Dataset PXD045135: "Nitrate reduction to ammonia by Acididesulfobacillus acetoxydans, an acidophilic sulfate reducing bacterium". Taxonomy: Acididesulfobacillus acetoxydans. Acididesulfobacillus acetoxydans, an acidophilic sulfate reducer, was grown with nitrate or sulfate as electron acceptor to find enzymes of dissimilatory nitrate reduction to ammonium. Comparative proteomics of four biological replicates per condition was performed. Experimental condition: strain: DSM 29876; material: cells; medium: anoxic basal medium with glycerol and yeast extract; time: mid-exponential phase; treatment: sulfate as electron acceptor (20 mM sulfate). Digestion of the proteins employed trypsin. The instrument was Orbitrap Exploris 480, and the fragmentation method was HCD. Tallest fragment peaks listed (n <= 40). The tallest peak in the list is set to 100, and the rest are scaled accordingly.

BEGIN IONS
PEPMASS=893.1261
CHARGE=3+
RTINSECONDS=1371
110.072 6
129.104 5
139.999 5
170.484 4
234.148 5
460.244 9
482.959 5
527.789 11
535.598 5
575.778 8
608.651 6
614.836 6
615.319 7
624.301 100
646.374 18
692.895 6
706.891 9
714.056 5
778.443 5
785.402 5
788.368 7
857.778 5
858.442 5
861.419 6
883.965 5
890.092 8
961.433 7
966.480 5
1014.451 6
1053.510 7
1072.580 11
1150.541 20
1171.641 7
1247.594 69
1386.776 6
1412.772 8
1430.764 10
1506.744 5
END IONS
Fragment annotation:
234.148  y_2 +SK
460.244  y_4 +PE
1150.541  y_11
575.778  y_11²⁺
1247.594  y_12 +P
624.301  y_12²⁺
646.374  b_7
1072.580  b_11
1171.641  b_12 +V
614.836  b_13²⁺ +G
1430.764  b_15 +TT
129.104  y_1-H2O
527.789  b_11-H2O²⁺
1412.772  b_15-H2O
706.891  b_15-H2O²⁺
110.072  imm H
Proposed sequence: LAHAGPVPLSEVGTTPPSGATYNPESK
Assignment confidence: 0.90
Runners-up: none found
PTMs: none | Theoretical neutral mass: 2676.3395 Da | Backbone bonds with an ion: 8 of 26 | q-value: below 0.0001 | Protein match: Formate acetyltransferase 2 (DEACI_3334, A0A8S0Y414) | Taxon: Acididesulfobacillus acetoxydans | Precursor neutral mass: 2676.356 Da